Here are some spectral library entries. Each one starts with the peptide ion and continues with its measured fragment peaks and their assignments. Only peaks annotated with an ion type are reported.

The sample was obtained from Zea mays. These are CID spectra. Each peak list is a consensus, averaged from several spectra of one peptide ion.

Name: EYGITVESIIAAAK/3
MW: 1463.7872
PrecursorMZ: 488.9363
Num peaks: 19
265.113 19 a2
272.155 11 y3-NH3
289.182 16 y3
350.129 33 b3
360.216 48 y4
435.216 18 a4
445.199 16 b4-H2O
463.207 13 b4
473.300 68 y5
546.247 45 b5-H2O
564.257 40 b5
586.383 37 y6
645.311 16 b6-H2O
663.323 25 b6
673.415 100 y7
784.444 19 y8-H2O
802.453 54 y8
901.516 13 y9
1002.567 10 y10
P(correct): 99%

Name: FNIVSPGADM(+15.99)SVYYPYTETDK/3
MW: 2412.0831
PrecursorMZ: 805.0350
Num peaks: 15
262.115 16 b2
375.198 16 b3
427.194 10 y7++
474.265 31 b4
508.722 22 y8++
543.285 9 b5-H2O
561.292 28 b5
756.332 7 y6
786.403 4 b8
853.383 100 y7
901.430 9 b9
926.892 25 y16++
970.403 23 y17++
1016.444 31 y8
1179.504 36 y9
P(correct): 99%

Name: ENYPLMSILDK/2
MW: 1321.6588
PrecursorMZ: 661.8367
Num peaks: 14
226.079 6 b2-H2O
244.089 13 b2
375.214 4 y3
389.137 5 b3-H2O
407.152 8 b3
458.755 19 y8++
486.192 6 b4-H2O
540.287 14 y9++
575.330 22 y5
655.375 6 internal PLMSIL
706.370 30 y6
819.453 24 y7
916.505 100 y8
1079.568 12 y9
P(correct): 99%

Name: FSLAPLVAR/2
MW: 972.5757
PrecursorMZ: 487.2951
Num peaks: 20
207.109 3 a2
217.093 2 b2-H2O
235.103 5 b2
272.154 1 internal SLA
278.179 5 y5++
310.206 2 internal PLV
328.192 2 y3-NH3
330.175 12 b3-H2O
345.218 4 y3
348.185 4 b3
419.221 2 b4
458.300 9 y4
538.325 6 y5-NH3
555.352 100 y5
609.363 3 y6-NH3
626.388 52 y6
722.444 1 y7-NH3
739.471 41 y7
808.493 3 y8-H2O
826.502 33 y8
P(correct): 99%

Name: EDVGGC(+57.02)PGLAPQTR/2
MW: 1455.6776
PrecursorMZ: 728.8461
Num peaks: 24
326.131 12 b3-H2O
344.139 8 b3
383.148 5 b4-H2O
401.162 8 b4
420.232 6 y8++
440.171 9 b5-H2O
458.178 11 b5
500.246 6 y9++
500.749 7 y9++ isotope
501.270 32 y4
557.270 5 y11++
572.306 33 y5
600.199 15 b6-H2O
618.211 38 b6
685.394 6 y6
715.260 4 b7
719.832 8 precursor-H2O++
742.414 9 y7
839.461 100 y8
885.368 9 b9
999.491 10 y9
1056.518 10 y10
1113.536 13 y11
1265.545 7 b13-NH3
P(correct): 99%